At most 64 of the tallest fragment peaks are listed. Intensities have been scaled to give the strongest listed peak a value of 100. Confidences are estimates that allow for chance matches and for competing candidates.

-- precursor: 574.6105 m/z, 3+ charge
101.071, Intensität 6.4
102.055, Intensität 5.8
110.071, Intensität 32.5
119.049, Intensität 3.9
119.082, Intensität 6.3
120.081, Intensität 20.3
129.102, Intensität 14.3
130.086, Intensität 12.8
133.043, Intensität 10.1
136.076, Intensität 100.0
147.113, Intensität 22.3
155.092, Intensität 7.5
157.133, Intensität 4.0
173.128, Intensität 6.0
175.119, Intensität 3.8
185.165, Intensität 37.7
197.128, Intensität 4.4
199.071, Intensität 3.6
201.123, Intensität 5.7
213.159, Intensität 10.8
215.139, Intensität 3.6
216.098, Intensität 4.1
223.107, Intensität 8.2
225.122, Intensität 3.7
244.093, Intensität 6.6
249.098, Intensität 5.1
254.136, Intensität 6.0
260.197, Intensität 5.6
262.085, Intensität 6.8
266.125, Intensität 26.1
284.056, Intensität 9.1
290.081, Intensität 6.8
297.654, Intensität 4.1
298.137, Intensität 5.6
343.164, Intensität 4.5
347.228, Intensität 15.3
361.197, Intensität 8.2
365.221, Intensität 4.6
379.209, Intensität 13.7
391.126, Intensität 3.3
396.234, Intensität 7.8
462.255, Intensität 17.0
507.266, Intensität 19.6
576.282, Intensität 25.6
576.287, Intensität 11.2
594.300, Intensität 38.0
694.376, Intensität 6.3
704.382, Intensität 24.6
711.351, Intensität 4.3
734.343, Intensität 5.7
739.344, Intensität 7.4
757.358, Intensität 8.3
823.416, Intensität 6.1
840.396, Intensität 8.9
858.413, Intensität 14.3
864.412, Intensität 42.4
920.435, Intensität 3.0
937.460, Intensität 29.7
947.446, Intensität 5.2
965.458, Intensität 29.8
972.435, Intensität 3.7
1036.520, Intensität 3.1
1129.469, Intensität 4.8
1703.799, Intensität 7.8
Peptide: HQLQSYTC[Carbamidomethyl]EIDSLK, 50%; HQIQSYTC[Carbamidomethyl]EIDSLK, 50%
These differ only by I and L, which have the same mass.
Observed mass: 1720.810 Da
What each peak is, assuming the first: 136.076 -> immonium Y | 864.412 -> y7 | 594.300 -> b5 | 110.071 -> immonium H | 965.458 -> y8 | 266.125 -> b2 | 704.382 -> y6 | 147.113 -> y1 | 507.266 -> b4 | 462.255 -> y4 | 347.228 -> y3 | 858.413 -> b7 | 129.102 -> y1-H2O | 379.209 -> b3 | 130.086 -> y1-NH3 | 576.287 -> b5-H2O | 133.043 -> immonium C(cam) | 840.396 -> b7-H2O | 757.358 -> b6 | 361.197 -> b3-H2O | 739.344 -> b6-H2O | 290.081 -> int C[Carbamidomethyl]E | 262.085 -> int TC[Carbamidomethyl] | 101.071 -> immonium Q | 173.128 -> int SL-CO | 254.136 -> b4++ | 102.055 -> immonium E | 201.123 -> int SL | 260.197 -> y2 | 947.446 -> y8-H2O | 249.098 -> b2-NH3 | 1129.469 -> b9-H2O | 297.654 -> b5++ | 216.098 -> int QS | 391.126 -> int TC[Carbamidomethyl]E

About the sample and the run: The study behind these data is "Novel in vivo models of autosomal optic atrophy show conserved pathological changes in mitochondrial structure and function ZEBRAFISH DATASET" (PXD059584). organism=Danio rerio. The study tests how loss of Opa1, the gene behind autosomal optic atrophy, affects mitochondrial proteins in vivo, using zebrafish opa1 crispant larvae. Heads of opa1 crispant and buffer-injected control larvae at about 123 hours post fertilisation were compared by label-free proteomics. Digestion: trypsin. Acquired on Q Exactive. Fragments with a clear isotope pattern were recalculated as singly charged ions.